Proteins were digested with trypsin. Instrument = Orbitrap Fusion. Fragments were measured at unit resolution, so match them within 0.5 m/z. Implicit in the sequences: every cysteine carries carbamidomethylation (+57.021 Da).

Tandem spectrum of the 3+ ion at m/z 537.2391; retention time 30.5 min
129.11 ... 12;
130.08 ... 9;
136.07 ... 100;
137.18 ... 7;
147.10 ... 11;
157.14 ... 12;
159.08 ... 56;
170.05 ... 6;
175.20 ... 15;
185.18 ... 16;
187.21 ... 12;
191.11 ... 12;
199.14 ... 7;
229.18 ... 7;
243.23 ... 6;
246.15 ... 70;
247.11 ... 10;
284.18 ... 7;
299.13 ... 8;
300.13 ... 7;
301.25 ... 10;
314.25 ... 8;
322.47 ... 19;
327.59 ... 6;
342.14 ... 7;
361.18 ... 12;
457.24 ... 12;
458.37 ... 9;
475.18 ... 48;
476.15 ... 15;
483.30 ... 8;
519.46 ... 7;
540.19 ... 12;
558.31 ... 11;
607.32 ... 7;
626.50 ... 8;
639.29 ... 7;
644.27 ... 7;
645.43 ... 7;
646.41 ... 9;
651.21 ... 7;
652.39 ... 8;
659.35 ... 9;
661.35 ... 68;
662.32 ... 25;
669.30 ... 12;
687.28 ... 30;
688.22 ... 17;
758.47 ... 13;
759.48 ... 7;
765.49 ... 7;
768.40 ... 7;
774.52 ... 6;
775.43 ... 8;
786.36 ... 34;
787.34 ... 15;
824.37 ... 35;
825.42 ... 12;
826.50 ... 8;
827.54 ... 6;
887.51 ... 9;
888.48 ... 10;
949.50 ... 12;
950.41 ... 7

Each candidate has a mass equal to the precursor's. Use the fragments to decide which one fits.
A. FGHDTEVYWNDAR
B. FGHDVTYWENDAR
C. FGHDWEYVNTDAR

A, namely FGHDTEVYWNDAR.

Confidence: secure
Assignments: [(175.20, "y1"), (246.15, "y2"), (361.18, "y3"), (661.35, "y5"), (824.37, "y6"), (342.14, "b3"), (457.24, "b4"), (558.31, "b5"), (687.28, "b6"), (786.36, "b7"), (949.50, "b8"), (157.14, "y1-H2O"), (644.27, "y5-NH3"), (540.19, "b5-H2O"), (669.30, "b6-H2O"), (768.40, "b7-H2O"), (314.25, "a3"), (475.18, "y4 or b8++"), (136.07, "imm(Y)"), (159.08, "imm(W)"), (662.32, "y5 iso1"), (688.22, "b6 iso1"), (787.34, "b7 iso1"), (825.42, "y6 iso1"), (950.41, "b8 iso1")]